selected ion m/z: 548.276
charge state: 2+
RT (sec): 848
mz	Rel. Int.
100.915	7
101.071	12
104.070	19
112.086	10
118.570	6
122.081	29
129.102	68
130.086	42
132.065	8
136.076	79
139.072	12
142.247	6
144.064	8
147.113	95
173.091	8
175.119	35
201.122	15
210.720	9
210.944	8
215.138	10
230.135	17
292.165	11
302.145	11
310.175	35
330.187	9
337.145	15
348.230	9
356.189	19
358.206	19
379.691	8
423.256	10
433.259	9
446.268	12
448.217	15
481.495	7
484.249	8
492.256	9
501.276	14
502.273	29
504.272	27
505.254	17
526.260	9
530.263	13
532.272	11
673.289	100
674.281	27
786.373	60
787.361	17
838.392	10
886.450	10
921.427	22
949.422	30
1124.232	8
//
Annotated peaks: 147.113: y1+; 310.175: y2+; 423.256: y3+; 838.392: y7+; 673.289: b6+; 337.145: b6++; 786.373: b7+; 129.102: y1-H2O+; 130.086: y1-NH3+; 292.165: y2-H2O+; 112.086: immonium R-NH3; 136.076: immonium Y
Putative IDs:
1. TREGNDLYK (0.95)
Molecular formula: C46H74N14O17
Theoretical neutral mass: 1094.5356 Da
Backbone bonds with an ion: 4 of 8
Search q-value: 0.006
Precursor neutral mass: 1094.537 Da
Order taken from the database: T1-R2, E3-D6

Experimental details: The sample analysed here came from Marchantia polymorpha. Sample conditions: run type: fraction series; material: thallus with rhizoids; pooled conditions: Tak-1, Tak-2, Mpfer-1, Mpmri-1; extract: strong cation exchange fractionation; fraction: SCX fraction 6. Peptides were produced with trypsin as the protease. Tandem mass spectra were obtained on Q Exactive Plus by means of HCD fragmentation.